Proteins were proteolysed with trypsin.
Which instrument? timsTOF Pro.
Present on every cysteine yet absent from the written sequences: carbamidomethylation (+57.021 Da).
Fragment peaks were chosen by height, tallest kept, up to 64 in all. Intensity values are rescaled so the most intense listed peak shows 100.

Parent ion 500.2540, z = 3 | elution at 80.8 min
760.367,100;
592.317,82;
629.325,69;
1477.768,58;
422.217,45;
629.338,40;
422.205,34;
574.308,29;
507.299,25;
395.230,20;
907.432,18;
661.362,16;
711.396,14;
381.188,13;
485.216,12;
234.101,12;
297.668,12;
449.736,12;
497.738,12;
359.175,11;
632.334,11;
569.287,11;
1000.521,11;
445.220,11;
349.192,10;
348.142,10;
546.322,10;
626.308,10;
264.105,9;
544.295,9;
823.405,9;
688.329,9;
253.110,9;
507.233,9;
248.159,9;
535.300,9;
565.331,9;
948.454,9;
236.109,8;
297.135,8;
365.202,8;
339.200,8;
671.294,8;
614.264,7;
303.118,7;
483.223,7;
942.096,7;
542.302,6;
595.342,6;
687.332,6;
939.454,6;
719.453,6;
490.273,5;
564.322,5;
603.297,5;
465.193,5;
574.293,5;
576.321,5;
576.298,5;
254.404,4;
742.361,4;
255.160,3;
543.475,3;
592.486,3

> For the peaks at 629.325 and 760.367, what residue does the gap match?
Delta = 131.042; match: methionine (M) (residue mass 131.040).

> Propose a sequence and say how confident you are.
HGGLGLGFMSFFTK - very high, 99%

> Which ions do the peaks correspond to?
y2+	248.159
y3+	395.230
y4+	542.302
y5+	629.325
y6+	760.367
y7+	907.432
b5+	422.217
b6+	535.300
b7+	592.317
b12++	626.308
y6-H2O+	742.361
y7-H2O++	445.220
b3-H2O+	234.101
b7-H2O+	574.308
b10-H2O+	939.454
a7+	564.322
internal SFFT	483.223